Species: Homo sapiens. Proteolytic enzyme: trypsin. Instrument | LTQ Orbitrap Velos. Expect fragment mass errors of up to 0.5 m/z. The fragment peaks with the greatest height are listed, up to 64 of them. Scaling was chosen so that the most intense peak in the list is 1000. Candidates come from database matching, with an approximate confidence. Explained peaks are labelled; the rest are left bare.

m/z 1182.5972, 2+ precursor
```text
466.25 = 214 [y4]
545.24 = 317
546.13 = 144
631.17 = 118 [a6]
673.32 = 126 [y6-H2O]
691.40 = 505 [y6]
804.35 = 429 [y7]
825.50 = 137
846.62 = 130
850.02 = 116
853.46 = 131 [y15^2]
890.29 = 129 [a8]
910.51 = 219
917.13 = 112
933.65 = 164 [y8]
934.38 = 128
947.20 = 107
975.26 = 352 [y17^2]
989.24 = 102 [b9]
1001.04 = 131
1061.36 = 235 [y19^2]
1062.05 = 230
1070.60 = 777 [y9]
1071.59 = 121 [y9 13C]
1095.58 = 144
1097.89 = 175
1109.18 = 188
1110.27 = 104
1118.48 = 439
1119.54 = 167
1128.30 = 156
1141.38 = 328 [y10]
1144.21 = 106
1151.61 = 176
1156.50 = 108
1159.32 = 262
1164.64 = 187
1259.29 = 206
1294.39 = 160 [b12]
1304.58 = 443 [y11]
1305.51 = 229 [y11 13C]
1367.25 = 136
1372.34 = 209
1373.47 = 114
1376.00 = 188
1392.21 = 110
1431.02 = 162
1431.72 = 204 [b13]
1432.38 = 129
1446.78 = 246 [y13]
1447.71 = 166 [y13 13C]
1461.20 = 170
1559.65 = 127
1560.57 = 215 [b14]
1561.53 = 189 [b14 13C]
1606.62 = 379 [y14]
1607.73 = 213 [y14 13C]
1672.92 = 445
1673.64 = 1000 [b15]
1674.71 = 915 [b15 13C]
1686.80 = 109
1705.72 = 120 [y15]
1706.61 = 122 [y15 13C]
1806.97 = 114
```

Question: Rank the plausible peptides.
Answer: IEGDMIVC[Carbamidomethyl]AAYAHELPKYGVK 0.99

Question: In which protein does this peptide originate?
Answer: Large ribosomal subunit protein uL18 (RPL5, P46777), residues 69 to 89.